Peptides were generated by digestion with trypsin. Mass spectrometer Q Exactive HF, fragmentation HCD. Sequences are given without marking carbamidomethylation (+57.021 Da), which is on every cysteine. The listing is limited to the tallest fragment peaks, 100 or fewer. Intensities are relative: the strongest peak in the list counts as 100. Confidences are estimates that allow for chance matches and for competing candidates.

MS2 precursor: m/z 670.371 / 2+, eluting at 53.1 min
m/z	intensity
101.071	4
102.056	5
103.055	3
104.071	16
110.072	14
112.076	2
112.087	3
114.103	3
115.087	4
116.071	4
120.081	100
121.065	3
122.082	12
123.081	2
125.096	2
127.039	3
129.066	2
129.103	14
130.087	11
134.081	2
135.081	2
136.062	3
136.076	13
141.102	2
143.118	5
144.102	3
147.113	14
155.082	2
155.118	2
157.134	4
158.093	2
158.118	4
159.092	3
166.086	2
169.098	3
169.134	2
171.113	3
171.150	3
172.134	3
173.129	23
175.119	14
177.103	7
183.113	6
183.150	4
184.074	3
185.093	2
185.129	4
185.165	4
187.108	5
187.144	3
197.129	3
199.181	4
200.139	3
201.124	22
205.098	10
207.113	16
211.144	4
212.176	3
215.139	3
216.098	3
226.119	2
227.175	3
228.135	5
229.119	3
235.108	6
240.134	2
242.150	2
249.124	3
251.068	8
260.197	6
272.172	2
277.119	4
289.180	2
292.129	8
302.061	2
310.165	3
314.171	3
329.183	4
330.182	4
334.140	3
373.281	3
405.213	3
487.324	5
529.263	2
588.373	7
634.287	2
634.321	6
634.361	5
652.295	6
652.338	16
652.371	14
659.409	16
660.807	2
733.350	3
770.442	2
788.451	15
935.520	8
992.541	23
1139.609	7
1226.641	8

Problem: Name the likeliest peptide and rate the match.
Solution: ISFGFEATNLLK
How sure: 0.99
Competing matches: none found

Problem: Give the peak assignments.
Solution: 147.113: y1, 260.197: y2, 373.281: y3, 487.324: y4, 588.373: y5, 659.409: y6, 788.451: y7, 935.520: y8, 992.541: y9, 1139.609: y10, 1226.641: y11, 201.124: b2, 405.213: b4, 129.103: y1-H2O, 130.087: y1-NH3, 770.442: y7-H2O, 183.113: b2-H2O, 330.182: b3-H2O, 173.129: a2, 177.103: internal FG-CO, 199.181: internal LL-CO, 200.139: internal NL-CO, 205.098: internal FG, 207.113: internal SF-CO, 216.098: internal TN, 227.175: internal LL, 228.135: internal NL, 235.108: internal SF, 249.124: internal FE-CO, 277.119: internal FE, 292.129: internal SFG, 329.183: internal TNL, 334.140: internal GFE, 102.056: Imm-E, 120.081: Imm-F

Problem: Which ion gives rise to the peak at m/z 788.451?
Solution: m/z 788.451 is assigned as y7, that is, the last 7 residues (EATNLLK), charge 1+.

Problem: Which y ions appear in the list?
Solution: y1, y2, y3, y4, y5, y6, y7, y8, y9, y10 and y11.